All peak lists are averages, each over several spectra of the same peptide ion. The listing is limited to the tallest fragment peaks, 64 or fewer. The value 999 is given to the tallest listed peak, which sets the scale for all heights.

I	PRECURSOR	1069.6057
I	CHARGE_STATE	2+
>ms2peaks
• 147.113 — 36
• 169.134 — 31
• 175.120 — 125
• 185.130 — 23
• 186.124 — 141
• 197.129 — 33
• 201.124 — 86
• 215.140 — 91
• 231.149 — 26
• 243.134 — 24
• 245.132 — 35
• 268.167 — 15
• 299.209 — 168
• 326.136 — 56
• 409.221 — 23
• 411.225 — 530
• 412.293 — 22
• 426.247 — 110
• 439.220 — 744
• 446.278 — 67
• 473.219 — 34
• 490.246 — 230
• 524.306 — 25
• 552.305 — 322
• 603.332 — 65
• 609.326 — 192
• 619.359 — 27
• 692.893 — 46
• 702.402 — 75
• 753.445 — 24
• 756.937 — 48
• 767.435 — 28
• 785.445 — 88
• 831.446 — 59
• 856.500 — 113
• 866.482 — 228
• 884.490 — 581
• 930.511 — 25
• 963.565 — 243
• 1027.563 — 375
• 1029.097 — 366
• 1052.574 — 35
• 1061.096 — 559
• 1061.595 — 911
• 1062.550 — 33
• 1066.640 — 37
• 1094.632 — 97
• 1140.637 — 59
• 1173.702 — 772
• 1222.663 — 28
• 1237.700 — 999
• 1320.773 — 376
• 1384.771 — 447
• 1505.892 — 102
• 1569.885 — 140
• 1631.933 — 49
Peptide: QVDILGKFPLPVEVIPM[+15.9949]AR
P(correct): 0.99
Monoisotopic mass: 2137.1969 Da
Share of listed intensity explained: 83%
From protein: Ribose-5-phosphate isomerase A (rpiA, P0A7Z0)
Residues whose order the peaks leave open: Q1-L5, P9-L10, P16-A18
Marked peaks: 169.134 [PV-CO internal], 175.120 [y1], 186.124 [GK internal], 197.129 [PV internal], 245.132 [FP internal], 299.209 [LGK internal], 326.136 [b3-NH3], 412.293 [ILGK internal], 426.247 [y4-CH4SO], 439.220 [b4-NH3], 446.278 [LGKF internal], 473.219 [y4-NH3], 490.246 [y4], 552.305 [b5-NH3], 603.332 [y5], 609.326 [b6-NH3], 619.359 [y11++], 692.893 [y12++], 702.402 [y6], 753.445 [y14-CH4SO++], 756.937 [y13++], 767.435 [y7-CH4SO], 785.445 [y14++], 831.446 [y7], 884.490 [b8-NH3], 930.511 [y8], 963.565 [y9-CH4SO], 1027.563 [y9], 1061.096 [precursor-NH3++], 1061.595 [precursor-NH3++ iso1], 1094.632 [b10-NH3], 1173.702 [y11-CH4SO], 1237.700 [y11], 1320.773 [y12-CH4SO], 1384.771 [y12], 1505.892 [y14-CH4SO], 1569.885 [y14], 1631.933 [b15-NH3]

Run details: This sample is of Escherichia coli origin. The data were collected using HCD fragmentation.